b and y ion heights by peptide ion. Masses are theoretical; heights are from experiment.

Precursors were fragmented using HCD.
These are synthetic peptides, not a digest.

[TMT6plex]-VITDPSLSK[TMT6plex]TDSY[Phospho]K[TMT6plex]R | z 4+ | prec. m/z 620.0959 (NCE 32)
175.119 = 3 = y1
329.239 = 2 = b1
431.723 = 18 = y4^2
442.323 = 1 = b2
489.236 = 1 = y5^2
508.273 = 1 = y8^3
539.760 = 1 = y6^2
607.329 = 100 = y11^3
658.397 = 40 = b4
700.432 = 1 = b9^2
717.048 = 2 = y14^3
761.905 = 3 = y8^2
768.422 = 3 = b14^3
775.406 = 3 = y3
808.469 = 9 = b11^2
842.482 = 1 = b6

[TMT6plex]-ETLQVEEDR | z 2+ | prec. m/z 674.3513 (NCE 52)
175.119 = 100 = y1
290.146 = 30 = y2
359.213 = 49 = b1
419.188 = 10 = y3
460.260 = 64 = b2
548.231 = 3 = y4
573.345 = 37 = b3
647.299 = 3 = y5
701.403 = 22 = b4
800.472 = 1 = b5
888.442 = 1 = y7
989.490 = 1 = y8

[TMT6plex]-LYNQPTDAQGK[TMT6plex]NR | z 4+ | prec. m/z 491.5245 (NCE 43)
175.119 = 26 = y1
289.162 = 2 = y2
323.714 = 2 = y3^2
352.224 = 7 = y4^2
405.893 = 3 = y9^3
416.254 = 5 = y5^2
451.772 = 72 = y6^2
506.318 = 100 = b2
509.286 = 19 = y7^2
559.809 = 31 = y8^2
608.336 = 75 = y9^2
620.361 = 14 = b3
703.441 = 3 = y4
748.419 = 5 = b4
831.500 = 2 = y5
902.537 = 3 = y6
1017.564 = 2 = y7
1061.547 = 5 = b7
1118.612 = 2 = y8

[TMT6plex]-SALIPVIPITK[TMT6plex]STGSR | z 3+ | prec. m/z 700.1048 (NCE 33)
317.202 = 7 = b1
319.172 = 2 = y3
388.239 = 11 = b2
420.220 = 2 = y4
483.283 = 2 = y7^2
501.323 = 41 = b3
507.252 = 5 = y5
588.351 = 79 = y9^2
614.407 = 100 = b4
644.893 = 15 = y10^2
694.427 = 36 = y11^2
711.460 = 4 = b5
742.954 = 67 = y12^2
796.531 = 2 = b11^2
799.496 = 11 = y13^2
810.529 = 36 = b6
856.038 = 3 = y14^2
864.510 = 2 = y6
891.556 = 4 = y15^2
923.613 = 12 = b7
962.598 = 5 = b15^2
965.558 = 5 = y7
1078.642 = 3 = y8
1175.695 = 31 = y9
1288.779 = 2 = y10
1484.900 = 5 = y12

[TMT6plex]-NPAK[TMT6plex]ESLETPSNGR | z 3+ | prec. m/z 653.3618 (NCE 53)
175.119 = 53 = y1
232.140 = 19 = y2
344.213 = 100 = b1
346.183 = 9 = y3
433.215 = 9 = y4
435.284 = 11 = b4^2
441.266 = 13 = b2
499.805 = 12 = b5^2
512.303 = 17 = b3
530.268 = 32 = y5
543.321 = 18 = b6^2
599.863 = 4 = b7^2
631.316 = 16 = y6
664.385 = 3 = b8^2
760.358 = 5 = y7
873.442 = 3 = y8
960.474 = 6 = y9
1089.517 = 2 = y10

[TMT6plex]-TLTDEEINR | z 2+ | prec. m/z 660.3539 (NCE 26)
175.119 = 80 = y1
289.162 = 9 = y2
331.218 = 43 = b1
402.246 = 78 = y3
444.302 = 32 = b2
531.289 = 60 = y4
545.350 = 19 = b3
789.419 = 48 = b5
876.406 = 30 = y7
918.462 = 100 = b6
989.490 = 37 = y8
1031.546 = 30 = b7
1145.589 = 37 = b8